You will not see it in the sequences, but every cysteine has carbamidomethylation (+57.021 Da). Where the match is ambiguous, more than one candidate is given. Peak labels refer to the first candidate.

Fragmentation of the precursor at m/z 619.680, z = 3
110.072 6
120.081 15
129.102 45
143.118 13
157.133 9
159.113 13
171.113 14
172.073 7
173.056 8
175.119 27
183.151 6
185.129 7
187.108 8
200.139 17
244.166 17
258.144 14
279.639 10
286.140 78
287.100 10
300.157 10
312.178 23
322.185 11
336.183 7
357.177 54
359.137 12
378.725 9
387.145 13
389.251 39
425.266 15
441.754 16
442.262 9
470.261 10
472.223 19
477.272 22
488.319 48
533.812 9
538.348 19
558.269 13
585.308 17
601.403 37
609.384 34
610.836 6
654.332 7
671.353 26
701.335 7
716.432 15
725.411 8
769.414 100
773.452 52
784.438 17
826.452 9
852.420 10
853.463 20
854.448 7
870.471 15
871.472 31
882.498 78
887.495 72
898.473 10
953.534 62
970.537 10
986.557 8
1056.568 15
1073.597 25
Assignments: int GDL at 286.140 | y8 at 887.495 | y7 at 773.452 | y4 at 488.319 | y3 at 389.251 | y5 at 601.403 | b8 at 871.472 | y1 at 175.119 | b6 at 671.353 | y10 at 1073.597 | b8-H2O at 853.463 | int PNM(ox)I at 472.223 | b7 at 784.438 | b2 at 200.139 | int PNM(ox)II at 585.308 | y6 at 716.432 | y8-NH3 at 870.471 | y10-NH3 at 1056.568 | b5 at 558.269 | int PNM(ox) at 359.137 | b9 at 970.537 | b5^2 at 279.639 | int NGD at 287.100 | y9 at 986.557 | b6^2 at 336.183 | b8-NH3 at 854.448 | b6-NH3 at 654.332
Shortlist: {"AKPNM(ox)IISVNGDLVTIR": "confident, 99%"}
Monoisotopic mass: 1856.0190 Da
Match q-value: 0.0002
Organism: Mus musculus

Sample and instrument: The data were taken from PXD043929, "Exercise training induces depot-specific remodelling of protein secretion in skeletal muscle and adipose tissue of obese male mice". Species of origin: Mus musculus. Sample details: material: visceral (epididymal) adipose tissue explant secretome; treatment: exercise training; health: obese; medium: EX-CELL 325 PF CHO serum-free medium. Digestion of the proteins employed trypsin.